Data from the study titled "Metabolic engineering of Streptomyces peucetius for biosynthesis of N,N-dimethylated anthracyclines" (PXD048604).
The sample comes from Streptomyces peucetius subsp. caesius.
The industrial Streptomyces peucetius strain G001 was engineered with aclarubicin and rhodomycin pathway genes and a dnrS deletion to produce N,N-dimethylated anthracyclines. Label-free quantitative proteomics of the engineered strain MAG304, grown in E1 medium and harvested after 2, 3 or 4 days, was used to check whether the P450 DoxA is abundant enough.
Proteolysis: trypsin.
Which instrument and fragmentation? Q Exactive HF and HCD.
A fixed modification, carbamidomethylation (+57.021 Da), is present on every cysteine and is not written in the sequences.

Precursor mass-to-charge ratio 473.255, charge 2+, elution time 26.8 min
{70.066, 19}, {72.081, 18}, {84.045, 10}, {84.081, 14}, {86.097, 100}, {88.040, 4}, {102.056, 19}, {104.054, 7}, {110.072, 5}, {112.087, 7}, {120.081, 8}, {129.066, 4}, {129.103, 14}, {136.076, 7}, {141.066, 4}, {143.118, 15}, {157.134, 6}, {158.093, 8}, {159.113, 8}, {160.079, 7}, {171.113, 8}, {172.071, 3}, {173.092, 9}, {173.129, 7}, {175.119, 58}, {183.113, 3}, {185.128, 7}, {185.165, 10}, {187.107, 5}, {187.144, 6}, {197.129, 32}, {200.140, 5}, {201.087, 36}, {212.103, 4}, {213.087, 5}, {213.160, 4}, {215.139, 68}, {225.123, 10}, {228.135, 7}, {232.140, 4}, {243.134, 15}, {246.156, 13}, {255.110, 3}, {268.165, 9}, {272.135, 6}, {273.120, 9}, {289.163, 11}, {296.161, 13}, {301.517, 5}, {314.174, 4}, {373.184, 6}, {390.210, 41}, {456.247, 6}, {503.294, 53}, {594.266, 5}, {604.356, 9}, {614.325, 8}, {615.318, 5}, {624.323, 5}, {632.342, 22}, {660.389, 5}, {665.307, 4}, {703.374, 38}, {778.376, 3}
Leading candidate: ELAEITNR
Probability: 70%
Other possibilities: ELAELTNR (25%)
Ion assignments, taking the likeliest candidate: 84.05 is E-H2O immonium; 86.10 is L/I immonium; 102.06 is a1; 112.09 is R-NH3 immonium; 157.13 is int(LA-CO); 158.09 is y1-NH3; 173.09 is int(AE-CO); 175.12 is y1; 185.13 is int(LA); 201.09 is int(AE); 215.14 is a2; 225.12 is b2-H2O; 243.13 is b2; 272.14 is y2-NH3; 289.16 is y2; 296.16 is b3-H2O; 314.17 is b3; 373.18 is y3-NH3; 390.21 is y3; 503.29 is y4; 614.33 is y5-H2O; 615.32 is y5-NH3; 632.34 is y5; 703.37 is y6